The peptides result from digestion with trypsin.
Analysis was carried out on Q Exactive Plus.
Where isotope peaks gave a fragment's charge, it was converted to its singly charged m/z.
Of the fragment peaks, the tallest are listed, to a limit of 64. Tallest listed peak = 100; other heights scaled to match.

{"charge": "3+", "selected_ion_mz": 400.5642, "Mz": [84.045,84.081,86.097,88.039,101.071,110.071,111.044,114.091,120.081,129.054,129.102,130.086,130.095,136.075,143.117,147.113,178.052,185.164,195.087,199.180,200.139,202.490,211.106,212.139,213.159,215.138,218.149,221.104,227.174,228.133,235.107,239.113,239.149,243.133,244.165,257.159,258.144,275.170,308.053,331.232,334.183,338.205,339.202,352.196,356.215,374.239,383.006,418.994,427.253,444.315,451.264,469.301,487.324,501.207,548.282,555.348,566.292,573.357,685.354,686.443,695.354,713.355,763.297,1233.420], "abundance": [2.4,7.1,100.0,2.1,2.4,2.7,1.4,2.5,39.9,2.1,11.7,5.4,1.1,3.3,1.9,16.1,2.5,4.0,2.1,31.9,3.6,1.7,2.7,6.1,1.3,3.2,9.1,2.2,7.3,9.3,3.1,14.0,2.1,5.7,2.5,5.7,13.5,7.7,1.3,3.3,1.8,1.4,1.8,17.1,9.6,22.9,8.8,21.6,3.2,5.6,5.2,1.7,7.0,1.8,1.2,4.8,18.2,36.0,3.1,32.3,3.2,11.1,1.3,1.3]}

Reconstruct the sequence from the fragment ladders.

The neutral mass is 1198.671 Da for the 3+ precursor at m/z 400.5642.

y ions: C-terminus first, starting mass water plus a proton (19.018):
y1 147.113: +128.095 = K
y2 275.170: +128.057 = Q
y3 374.239: +99.069 = V
y4 487.324: +113.085 = L/I
Step from the final y ion to the whole peptide (MH+): 712.35 = residues not identified by this step

With a proton (1.007) as the starting point, the b ladder from the N-terminus reads:
b2 239.113: +238.106 = possibly H + T
b3 352.196: +113.083 = L/I
b4 451.264: +99.068 = V
b5 566.292: +115.028 = D
b6 713.355: +147.063 = F

Putting the steps together: [gap 238.106]LVDFLVQK. This is not a full sequence. Leu and Ile weigh the same, so both are written L.

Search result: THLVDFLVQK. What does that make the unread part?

The gap of 238.106 is TH, calculated 238.107.
Calculated mass 1198.671 Da; observed 1198.671 Da.

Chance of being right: 0.99
Assigned peaks:
ion	m/z
y(1) +K	147.11
y(2) +Q	275.17
y(3) +V	374.24
y(4) +L	487.32
y(4) 2+	244.17
b(2) +TH	239.11
b(3) +L	352.20
b(4) +V	451.26
b(5) +D	566.29
b(6) +F	713.36
y(1)-H2O	129.10
y(1)-NH3	130.09
y(2)-H2O	257.16
y(2)-NH3	258.14
b(2)-H2O	221.10
b(3)-H2O	334.18
b(5)-H2O	548.28
b(6)-H2O	695.35
LV-CO internal	185.16
VQ-CO internal	200.14
LV internal	213.16
VQ internal	228.13
Imm-Q-NH3	84.05
Imm-K-NH3	84.08
Imm-L/I	86.10
Imm-D	88.04
Imm-Q	101.07
Imm-H	110.07
Imm-F	120.08